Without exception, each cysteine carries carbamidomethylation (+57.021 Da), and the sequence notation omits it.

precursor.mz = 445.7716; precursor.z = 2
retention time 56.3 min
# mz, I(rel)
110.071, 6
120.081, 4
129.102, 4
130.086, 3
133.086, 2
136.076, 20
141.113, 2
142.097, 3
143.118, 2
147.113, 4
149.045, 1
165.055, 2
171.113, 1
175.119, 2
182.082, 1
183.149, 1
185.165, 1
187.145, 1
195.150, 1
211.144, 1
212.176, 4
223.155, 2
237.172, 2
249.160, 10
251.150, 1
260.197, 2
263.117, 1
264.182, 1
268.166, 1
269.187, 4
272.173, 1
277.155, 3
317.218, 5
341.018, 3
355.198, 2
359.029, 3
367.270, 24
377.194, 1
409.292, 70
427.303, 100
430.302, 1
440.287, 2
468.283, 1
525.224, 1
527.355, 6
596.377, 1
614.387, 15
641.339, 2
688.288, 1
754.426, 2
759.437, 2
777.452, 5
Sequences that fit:
* LYSPIGLK (99%)
Modified residues: none; Formula: C43H71N9O11; Error: +1.5 ppm; Matched intensity: 25%; Observed mass: 889.529 Da; Residues the ladder does not order: none
Peak annotations:
mz,ion
136.076,Imm-Y
614.387,y6
249.160,a2
527.355,y5
777.452,y7
317.218,y3
147.113,y1
129.102,y1-H2O
277.155,b2
130.086,y1-NH3
355.198,int SPIG
759.437,y7-H2O
260.197,y2
430.302,y4
596.377,y6-H2O
264.182,y5++
268.166,int PIG

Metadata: Enzyme: trypsin. How were the spectra acquired? On Orbitrap Exploris 480, using HCD.